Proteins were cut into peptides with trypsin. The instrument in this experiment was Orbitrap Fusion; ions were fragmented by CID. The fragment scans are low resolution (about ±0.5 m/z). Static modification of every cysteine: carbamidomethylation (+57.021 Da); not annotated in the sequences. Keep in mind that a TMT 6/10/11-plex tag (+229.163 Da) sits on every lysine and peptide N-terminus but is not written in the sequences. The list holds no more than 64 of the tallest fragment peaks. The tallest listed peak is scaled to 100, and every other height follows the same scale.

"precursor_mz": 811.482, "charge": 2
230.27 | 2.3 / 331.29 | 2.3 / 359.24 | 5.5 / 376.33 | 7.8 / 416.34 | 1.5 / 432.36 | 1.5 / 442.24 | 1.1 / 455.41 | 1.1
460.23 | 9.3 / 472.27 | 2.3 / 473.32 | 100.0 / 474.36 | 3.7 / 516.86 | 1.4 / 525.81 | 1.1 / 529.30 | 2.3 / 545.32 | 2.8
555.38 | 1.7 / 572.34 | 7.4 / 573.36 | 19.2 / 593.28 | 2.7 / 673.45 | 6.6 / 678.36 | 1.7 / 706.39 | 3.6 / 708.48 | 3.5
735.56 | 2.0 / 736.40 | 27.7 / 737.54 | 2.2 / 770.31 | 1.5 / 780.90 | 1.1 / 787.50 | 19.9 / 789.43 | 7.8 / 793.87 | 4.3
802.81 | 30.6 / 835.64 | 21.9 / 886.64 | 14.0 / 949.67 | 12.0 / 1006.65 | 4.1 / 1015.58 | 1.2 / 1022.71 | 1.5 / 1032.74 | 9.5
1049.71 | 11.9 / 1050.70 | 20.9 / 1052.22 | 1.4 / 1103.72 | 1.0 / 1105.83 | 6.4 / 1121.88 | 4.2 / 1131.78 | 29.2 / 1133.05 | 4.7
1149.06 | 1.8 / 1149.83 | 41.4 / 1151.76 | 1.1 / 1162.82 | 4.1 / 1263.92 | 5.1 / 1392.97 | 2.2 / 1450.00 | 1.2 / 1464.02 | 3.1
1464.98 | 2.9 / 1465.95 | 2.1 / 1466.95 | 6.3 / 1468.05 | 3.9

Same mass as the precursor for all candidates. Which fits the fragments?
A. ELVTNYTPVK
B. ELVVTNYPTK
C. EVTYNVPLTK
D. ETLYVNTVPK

Choice D, ETLYVNTVPK.

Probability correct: 0.99
Fragment assignments: a1 331.29 | y1 376.33 | b2 460.23 | y2 473.32 | y2 M+1 474.36 | a3 545.32 | y3 572.34 | b3 573.36 | y4 673.45 | a4 708.48 | b4 736.40 | b4 M+1 737.54 | y5 787.50 | p-H2O 2+ 802.81 | b5 835.64 | y6 886.64 | b6 949.67 | b7-H2O or y7-NH3 1032.74 | y7 1049.71 | b7 1050.70 | b8-H2O 1131.78 | b8 1149.83 | y8 1162.82 | y9 1263.92